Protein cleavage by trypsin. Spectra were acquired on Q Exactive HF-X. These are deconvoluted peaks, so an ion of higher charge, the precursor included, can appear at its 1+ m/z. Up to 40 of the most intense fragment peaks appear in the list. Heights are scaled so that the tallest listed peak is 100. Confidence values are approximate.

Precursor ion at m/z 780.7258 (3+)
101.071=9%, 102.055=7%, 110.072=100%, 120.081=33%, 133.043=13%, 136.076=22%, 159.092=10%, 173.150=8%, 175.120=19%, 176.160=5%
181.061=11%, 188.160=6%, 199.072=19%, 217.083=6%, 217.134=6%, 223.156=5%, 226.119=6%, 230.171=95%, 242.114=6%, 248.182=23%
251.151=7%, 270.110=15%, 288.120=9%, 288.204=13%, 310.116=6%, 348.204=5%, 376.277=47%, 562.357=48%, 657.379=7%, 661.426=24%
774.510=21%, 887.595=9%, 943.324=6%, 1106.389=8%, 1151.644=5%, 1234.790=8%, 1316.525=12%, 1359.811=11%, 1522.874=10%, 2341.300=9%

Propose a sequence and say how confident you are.
#1 [+42.0106]-SSAC[+57.0215]DAGDHYPLHLLVWK[+229.1629], 0.99

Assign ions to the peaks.
102.06 a1, 110.07 immonium H, 133.04 immonium C(cam), 136.08 immonium Y, 159.09 immonium W, 199.07 b2-H2O, 217.08 b2, 223.16 int. LH-CO, 230.17 tag ion, 251.15 int. LH, 270.11 b3-H2O, 288.12 b3, 310.12 int. GDH, 348.20 int. PLH, 376.28 y1, 562.36 y2, 661.43 y3, 774.51 y4, 887.60 y5, 943.32 b9, 1106.39 b10, 1234.79 y8, 1316.53 b12

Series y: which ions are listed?
y1, y2, y3, y4, y5 and y8.

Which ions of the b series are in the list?
b2, b3, b9, b10 and b12.

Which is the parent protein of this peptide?
Ankyrin repeat domain-containing protein 13A (ANKRD13A, Q8IZ07), residues 2 to 19.